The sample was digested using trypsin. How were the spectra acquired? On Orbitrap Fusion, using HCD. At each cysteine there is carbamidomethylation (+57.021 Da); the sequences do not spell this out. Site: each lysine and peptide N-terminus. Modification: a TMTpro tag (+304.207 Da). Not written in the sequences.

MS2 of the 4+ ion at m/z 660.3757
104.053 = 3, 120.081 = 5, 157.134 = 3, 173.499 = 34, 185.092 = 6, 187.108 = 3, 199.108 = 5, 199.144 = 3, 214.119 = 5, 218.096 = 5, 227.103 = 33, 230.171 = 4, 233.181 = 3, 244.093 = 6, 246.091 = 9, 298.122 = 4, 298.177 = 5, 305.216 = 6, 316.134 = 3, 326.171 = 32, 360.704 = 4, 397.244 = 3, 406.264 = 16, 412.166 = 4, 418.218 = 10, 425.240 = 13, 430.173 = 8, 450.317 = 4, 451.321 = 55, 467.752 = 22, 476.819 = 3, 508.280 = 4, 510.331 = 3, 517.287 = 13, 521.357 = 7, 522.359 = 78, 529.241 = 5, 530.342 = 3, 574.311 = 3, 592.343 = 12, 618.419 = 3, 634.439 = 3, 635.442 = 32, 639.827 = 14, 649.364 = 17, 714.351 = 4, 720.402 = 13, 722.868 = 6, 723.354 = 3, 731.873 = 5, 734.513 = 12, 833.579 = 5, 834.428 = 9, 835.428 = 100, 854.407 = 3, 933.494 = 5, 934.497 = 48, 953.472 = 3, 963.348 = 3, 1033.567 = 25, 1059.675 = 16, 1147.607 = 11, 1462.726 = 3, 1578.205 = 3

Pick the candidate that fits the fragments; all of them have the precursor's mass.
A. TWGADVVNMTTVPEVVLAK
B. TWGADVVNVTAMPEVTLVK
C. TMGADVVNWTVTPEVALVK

Choose A, TWGADVVNMTTVPEVVLAK.

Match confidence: very high
Fragment matches: 451.321 y_1, 522.359 y_2, 635.442 y_3, 734.513 y_4, 833.579 y_5, 1059.675 y_7, 530.342 y_7^2, 406.264 b_1, 592.343 b_2, 649.364 b_3, 720.402 b_4, 835.428 b_5, 934.497 b_6, 1033.567 b_7, 1147.607 b_8, 618.419 y_3-NH3, 1462.726 b_11-H2O, 199.108 int. PE-CO, 199.144 int. VV, 214.119 int. VN, 218.096 int. NM-CO, 227.103 int. PE, 244.093 int. GAD, 246.091 int. NM, 298.177 int. TVP, 326.171 int. VPE, 425.240 int. VPEV, 430.173 int. WGAD, 104.053 imm. M, 305.216 cleaved tag